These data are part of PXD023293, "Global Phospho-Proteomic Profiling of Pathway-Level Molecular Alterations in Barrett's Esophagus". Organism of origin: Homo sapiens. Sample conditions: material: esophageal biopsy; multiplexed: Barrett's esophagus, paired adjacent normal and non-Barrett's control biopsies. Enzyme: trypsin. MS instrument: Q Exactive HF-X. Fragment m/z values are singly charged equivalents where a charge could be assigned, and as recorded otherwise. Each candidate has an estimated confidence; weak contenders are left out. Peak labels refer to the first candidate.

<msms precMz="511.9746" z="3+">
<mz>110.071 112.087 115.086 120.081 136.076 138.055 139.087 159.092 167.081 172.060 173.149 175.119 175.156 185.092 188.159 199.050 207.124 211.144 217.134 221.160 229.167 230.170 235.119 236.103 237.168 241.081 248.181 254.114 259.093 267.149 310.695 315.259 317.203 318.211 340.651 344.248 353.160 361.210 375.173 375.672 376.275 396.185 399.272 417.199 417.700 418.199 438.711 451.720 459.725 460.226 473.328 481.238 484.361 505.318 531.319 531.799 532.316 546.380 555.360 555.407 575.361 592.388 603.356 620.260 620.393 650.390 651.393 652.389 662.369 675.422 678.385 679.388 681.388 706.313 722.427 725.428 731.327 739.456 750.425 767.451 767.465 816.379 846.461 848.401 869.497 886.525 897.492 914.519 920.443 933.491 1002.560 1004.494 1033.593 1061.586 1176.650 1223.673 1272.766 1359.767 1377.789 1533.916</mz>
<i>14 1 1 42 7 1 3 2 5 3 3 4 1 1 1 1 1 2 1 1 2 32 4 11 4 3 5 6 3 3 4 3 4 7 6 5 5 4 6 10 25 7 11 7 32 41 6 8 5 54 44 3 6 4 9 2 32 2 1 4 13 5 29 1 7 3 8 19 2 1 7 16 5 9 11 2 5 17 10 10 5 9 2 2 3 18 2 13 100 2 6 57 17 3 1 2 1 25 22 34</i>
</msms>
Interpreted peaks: y_1+ = 376.275, y_2+ = 473.328, y_2++ = 237.168, y_4+ = 767.465, b_3++ = 310.695, b_4+ = 767.451, b_5+ = 914.519, b_6+ = 1061.586, b_3-NH3+ = 603.356, b_4-NH3+ = 750.425, b_5-NH3+ = 897.492, a_3+ = 592.388, a_4+ = 739.456, a_5+ = 886.525, a_6+ = 1033.593, prec+ = 1533.916, imm. H = 110.071, imm. R-NH3 = 112.087, imm. F = 120.081, tag ion = 230.170
Potential peptides:
#1 (tmt)-RPHFFFPK(tmt) (confidence 95%)
Calculated monoisotopic mass: 1532.9022 Da
Share of listed intensity explained: 32%
Bond coverage: 5 of 7
From protein: Clusterin (CLU, P10909)
Species: Homo sapiens
Observed mass: 1532.902 Da